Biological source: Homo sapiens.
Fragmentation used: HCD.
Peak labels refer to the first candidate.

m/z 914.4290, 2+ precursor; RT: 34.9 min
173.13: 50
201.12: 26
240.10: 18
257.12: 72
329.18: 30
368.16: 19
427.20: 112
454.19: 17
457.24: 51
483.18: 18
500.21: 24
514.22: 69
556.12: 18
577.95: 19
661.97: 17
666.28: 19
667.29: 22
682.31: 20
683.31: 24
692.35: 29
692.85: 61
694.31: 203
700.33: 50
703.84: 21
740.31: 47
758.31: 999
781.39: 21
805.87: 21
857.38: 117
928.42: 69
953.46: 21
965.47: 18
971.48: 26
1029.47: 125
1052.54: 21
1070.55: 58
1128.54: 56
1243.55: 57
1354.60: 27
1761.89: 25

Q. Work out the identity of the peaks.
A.
173.13: a2+
201.12: b2+
257.12: QQ internal
329.18: b3+
427.20: y4+
457.24: b4+
500.21: QQQD internal
514.22: y5+
682.31: b6-H2O+
683.31: b6-NH3+
694.31: y7-CH4SO+
700.33: b6+
740.31: y7-H2O+
758.31: y7+
781.39: b7-H2O+
805.87: y15-NH3++
857.38: y8+
928.42: y9+
953.46: b9-H2O+
965.47: y10-CH4SO+
971.48: b9+
1029.47: y10+
1052.54: b10-H2O+
1070.55: b10+
1128.54: y11+
1243.55: y12+
1354.60: y13-NH3+

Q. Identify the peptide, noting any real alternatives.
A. SLQQQDVTAVPM(+15.99)SPSSH
How sure: almost certain

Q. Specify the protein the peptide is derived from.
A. Polyamine deacetylase HDAC10 (HDAC10, Q969S8), residues 356 to 372.

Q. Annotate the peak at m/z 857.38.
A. The signal at m/z 857.38 is annotated y8+: the last 8 residues (VPMSPSSH), charge 1+.

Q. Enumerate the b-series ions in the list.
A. b2, b3, b4, b6, b9 and b10.